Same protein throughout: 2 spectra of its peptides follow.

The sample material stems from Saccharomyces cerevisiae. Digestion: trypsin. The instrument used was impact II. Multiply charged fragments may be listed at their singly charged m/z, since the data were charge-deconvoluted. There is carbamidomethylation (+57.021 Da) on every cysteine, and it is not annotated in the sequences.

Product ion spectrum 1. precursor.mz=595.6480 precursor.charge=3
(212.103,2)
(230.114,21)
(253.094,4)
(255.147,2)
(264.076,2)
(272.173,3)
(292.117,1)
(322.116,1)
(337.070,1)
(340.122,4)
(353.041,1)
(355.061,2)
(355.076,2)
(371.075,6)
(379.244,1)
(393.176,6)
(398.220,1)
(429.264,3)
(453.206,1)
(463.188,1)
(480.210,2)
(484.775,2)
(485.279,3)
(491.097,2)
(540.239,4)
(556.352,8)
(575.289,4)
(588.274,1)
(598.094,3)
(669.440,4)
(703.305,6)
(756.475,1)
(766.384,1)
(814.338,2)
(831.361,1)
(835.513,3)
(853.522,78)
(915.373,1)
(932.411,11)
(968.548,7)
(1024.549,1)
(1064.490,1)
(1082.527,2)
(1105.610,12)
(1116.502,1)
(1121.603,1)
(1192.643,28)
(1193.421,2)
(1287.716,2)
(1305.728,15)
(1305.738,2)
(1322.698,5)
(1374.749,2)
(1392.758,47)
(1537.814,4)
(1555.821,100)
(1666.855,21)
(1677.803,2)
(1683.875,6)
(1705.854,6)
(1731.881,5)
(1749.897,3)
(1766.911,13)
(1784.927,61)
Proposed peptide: TQYSLSHDPSLKGVPR
Conf.: 0.99
Annotation: 212.103 (b2-H2O); 230.114 (b2); 253.094 (int HD); 255.147 (y2-NH3); 272.173 (y2); 393.176 (b3); 453.206 (int LSHD); 463.188 (b4-NH3); 480.210 (b4); 484.775 (y9^2+); 556.352 (y5); 575.289 (b5-H2O); 669.440 (y6); 756.475 (y7); 835.513 (y8-H2O); 853.522 (y8); 915.373 (b8-NH3); 932.411 (b8); 968.548 (y9); 1105.610 (y10); 1116.502 (b10); 1192.643 (y11); 1287.716 (y12-H2O); 1305.728 (y12); 1374.749 (y13-H2O); 1392.758 (y13); 1537.814 (y14-H2O); 1555.821 (y14); 1666.855 (y15-NH3); 1683.875 (y15); 1784.927 (parent)

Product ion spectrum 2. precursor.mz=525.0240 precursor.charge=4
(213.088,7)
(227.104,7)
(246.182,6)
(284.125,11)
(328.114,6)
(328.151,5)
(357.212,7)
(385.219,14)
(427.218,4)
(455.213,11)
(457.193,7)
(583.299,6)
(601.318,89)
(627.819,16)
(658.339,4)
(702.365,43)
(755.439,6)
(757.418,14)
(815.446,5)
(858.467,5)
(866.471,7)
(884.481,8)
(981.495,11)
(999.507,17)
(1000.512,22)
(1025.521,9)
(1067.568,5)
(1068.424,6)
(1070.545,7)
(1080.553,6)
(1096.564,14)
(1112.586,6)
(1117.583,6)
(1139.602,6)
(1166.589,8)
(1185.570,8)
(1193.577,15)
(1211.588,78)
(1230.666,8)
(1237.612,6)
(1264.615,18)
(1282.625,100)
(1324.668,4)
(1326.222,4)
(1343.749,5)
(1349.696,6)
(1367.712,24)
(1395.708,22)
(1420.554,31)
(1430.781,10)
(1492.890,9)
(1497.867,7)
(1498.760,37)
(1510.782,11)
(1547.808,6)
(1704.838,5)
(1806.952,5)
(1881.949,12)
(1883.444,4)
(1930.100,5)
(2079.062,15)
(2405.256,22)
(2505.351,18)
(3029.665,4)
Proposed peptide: RLDIEKEDPDALTPEEVK
Conf.: 0.99
Annotation: 213.088 (int DP); 227.104 (int PE); 246.182 (y2); 284.125 (int PDA); 328.114 (int DPD); 328.151 (int TPE); 357.212 (y3-H2O); 385.219 (b3); 455.213 (int PEEV); 457.193 (int TPEE); 601.318 (y5); 702.365 (y6); 755.439 (b6); 815.446 (y7); 866.471 (b7-H2O); 884.481 (b7); 981.495 (b8-H2O); 999.507 (b8); 1080.553 (y10-H2O); 1096.564 (b9); 1193.577 (b10-H2O); 1211.588 (b10); 1264.615 (b11-H2O); 1282.625 (b11); 1367.712 (a12); 1395.708 (b12); 1704.838 (b15-H2O)

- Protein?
  C-1-tetrahydrofolate synthase, mitochondrial (MIS1, P09440).

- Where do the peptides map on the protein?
  RLDIEKEDPDALTPEEVK (528-545), TQYSLSHDPSLKGVPR (908-923).

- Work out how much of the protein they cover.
  The covered part amounts to 34 of 975 residues (3%).